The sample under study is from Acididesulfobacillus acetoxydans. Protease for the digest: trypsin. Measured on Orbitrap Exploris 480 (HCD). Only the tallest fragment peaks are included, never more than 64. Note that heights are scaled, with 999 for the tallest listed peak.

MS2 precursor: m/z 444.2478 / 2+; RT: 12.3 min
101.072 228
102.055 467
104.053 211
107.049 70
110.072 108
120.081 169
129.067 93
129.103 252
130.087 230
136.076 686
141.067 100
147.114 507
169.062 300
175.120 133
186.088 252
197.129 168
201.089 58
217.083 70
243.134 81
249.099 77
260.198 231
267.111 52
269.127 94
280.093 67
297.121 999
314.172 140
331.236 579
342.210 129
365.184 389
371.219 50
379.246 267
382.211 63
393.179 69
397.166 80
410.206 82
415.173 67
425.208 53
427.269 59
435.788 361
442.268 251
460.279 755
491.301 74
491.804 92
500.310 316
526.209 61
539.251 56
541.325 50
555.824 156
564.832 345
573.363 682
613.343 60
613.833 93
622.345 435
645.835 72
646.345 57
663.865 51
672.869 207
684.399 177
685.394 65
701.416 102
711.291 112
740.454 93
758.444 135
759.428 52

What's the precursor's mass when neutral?
Result 886.481 Da; calc: (m/z − 1.00728) × 2.

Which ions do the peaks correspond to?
{"147.11": "y1 +K", "260.20": "y2 +L", "331.24": "y3 +A", "460.28": "y4 +E", "573.36": "y5 +L", "701.42": "y6 +Q", "758.44": "y7 +G", "129.10": "y1-H2O", "130.09": "y1-NH3", "442.27": "y4-H2O", "684.40": "y6-NH3", "342.21": "y6-H2O++", "169.06": "b2-H2O", "297.12": "b3-H2O", "410.21": "b4-H2O", "539.25": "b5-H2O", "102.06": "a1", "186.09": "int. GQ", "201.09": "int. EA", "243.13": "int. LE", "314.17": "int. LEA", "101.07": "Q immonium"}

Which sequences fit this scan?
EGQLEALK (prob. 0.99)

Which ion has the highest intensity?
The m/z 297.121 peak is b3-H2O, meaning the first 3 residues (EGQ), charge 1+ after loss of water.

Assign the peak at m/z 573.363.
m/z 573.363 is y5: the last 5 residues (LEALK), charge 1+.

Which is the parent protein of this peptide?
methylaspartate ammonia-lyase (DEACI_0128, A0A8S0WDS4), residues 282 to 289.